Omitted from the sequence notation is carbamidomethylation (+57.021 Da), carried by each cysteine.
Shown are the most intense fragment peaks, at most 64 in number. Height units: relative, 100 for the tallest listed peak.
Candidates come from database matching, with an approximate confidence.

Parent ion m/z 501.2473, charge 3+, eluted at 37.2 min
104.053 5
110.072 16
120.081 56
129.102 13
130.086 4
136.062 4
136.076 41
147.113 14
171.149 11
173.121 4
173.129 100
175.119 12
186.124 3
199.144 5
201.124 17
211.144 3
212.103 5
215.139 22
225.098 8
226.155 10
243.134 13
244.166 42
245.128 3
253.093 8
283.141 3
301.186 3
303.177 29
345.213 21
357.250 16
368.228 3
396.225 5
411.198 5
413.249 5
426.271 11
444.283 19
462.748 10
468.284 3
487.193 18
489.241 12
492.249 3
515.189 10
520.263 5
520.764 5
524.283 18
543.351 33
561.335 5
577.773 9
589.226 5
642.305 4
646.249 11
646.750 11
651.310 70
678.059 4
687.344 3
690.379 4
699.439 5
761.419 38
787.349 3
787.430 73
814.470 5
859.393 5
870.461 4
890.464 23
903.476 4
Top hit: SLFDDHPEAITTR
P(correct): 0.99
Modifications: none | Theoretical neutral mass: 1500.7209 Da | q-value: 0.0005 | Organism: Synechocystis sp. | Observed mass: 1500.720 Da | Order not fixed by the main ion series: S1-L2, A9-T12
Peak assignments: 175.119 y1 | 561.335 y5 | 690.379 y6 | 787.430 y7 | 462.748 y8++ | 520.263 y9++ | 577.773 y10++ | 651.310 y11++ | 201.124 b2 | 642.305 y11-H2O++ | 173.129 a2 | 215.139 internal IT | 225.098 internal DH-CO | 253.093 internal DH | 515.189 internal FDDH | 110.072 imm(H) | 120.081 imm(F) | 520.764 y9++ M+1

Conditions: Species of origin: Synechocystis sp. PCC 6803 substr. GT-I. Recorded for this sample: strain: PCC 6803 substrain GT-I; material: cells; medium: BG-11; setting: turbidostat photobioreactor, artificial day-night light regime, 7% CO2. The digesting enzyme was trypsin. The measurements used Q Exactive HF as the mass spectrometer and HCD for fragmentation.